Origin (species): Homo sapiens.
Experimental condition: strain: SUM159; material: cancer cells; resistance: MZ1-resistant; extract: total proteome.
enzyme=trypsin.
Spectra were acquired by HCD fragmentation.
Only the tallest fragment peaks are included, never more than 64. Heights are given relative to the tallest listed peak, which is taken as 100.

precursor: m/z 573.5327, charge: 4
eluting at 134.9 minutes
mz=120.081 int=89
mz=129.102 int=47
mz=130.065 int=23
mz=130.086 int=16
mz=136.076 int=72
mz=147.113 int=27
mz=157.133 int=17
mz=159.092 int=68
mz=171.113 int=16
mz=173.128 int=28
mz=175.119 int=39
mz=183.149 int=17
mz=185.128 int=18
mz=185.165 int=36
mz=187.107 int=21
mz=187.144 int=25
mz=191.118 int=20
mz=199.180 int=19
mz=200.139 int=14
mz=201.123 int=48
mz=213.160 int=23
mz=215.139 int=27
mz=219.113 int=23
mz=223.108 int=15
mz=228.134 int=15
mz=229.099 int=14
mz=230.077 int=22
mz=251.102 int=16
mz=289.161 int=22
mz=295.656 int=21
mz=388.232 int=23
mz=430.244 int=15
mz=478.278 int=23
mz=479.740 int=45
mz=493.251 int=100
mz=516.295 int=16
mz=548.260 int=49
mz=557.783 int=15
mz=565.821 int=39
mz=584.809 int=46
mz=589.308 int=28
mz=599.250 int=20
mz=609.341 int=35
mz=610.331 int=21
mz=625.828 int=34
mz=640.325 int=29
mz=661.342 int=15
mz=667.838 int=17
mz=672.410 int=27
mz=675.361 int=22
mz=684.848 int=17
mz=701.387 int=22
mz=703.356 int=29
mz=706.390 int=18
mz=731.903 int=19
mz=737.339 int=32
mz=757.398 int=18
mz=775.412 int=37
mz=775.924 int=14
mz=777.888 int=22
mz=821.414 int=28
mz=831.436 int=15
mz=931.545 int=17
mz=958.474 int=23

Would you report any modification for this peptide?
Yes. Present: oxidation on M7.

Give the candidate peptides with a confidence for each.
1. HQLGGPM(+15.99)WAEPIHDLDFVGR 99%

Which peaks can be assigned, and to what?
120.081	F immonium
159.092	W immonium
175.119	y1
228.134	internal LGG
295.656	b6^2
478.278	y4
479.740	y8^2
493.251	b5
584.809	y10^2
640.325	y11-18^2
684.848	y12^2
706.390	y6
737.339	b7
777.888	y13^2
821.414	y7
958.474	y8

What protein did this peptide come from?
tRNA (guanine(26)-N(2))-dimethyltransferase (TRMT1, Q9NXH9), residues 391 to 410.

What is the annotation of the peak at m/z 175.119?
The identity of the m/z 175.119 peak is y1: the last residue (R), charge 1+.

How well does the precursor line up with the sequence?
The theoretical m/z is 573.5311, which gives an error of +2.8 ppm.